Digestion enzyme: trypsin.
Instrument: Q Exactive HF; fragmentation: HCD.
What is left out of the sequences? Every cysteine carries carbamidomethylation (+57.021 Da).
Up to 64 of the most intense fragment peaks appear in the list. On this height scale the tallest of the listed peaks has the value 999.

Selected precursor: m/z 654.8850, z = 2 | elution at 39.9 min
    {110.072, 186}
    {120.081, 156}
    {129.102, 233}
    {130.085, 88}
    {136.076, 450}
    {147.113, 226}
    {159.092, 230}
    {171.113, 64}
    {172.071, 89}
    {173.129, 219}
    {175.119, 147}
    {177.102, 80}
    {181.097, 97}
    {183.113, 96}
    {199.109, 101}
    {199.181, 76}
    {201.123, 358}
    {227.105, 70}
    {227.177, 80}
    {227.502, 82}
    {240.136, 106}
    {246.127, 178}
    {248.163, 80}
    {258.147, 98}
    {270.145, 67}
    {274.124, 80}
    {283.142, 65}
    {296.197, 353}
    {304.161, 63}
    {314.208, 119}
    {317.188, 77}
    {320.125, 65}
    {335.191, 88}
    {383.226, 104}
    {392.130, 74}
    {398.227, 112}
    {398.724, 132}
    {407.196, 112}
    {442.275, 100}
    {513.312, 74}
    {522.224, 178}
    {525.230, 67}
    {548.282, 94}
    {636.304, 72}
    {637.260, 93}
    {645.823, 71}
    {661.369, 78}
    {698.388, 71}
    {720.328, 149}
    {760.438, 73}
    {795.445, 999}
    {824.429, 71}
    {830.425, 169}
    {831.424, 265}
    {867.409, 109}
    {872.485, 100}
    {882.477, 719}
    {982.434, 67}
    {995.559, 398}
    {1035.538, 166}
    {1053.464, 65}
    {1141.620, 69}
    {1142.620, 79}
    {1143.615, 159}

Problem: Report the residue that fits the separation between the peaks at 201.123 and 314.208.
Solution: For a gap of 113.085, the match is leucine or isoleucine (L/I), with residue mass 113.084.

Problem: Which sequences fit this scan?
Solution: ISILSPANAPIGR
Confidence: very high
Alternative assignments: none found

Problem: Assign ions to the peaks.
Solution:
a(2) 173.13
y(1) 175.12
b(2)-H2O 183.11
b(2) 201.12
int. PAN 283.14
b(3)-H2O 296.20
b(3) 314.21
y(8)++ 398.23
y(4) 442.28
y(5) 513.31
y(7) 698.39
y(8) 795.45
y(9) 882.48
y(10) 995.56

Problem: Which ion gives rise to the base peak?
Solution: That's y(8) at m/z 795.445, in other words the last 8 residues (PANAPIGR), charge 1+.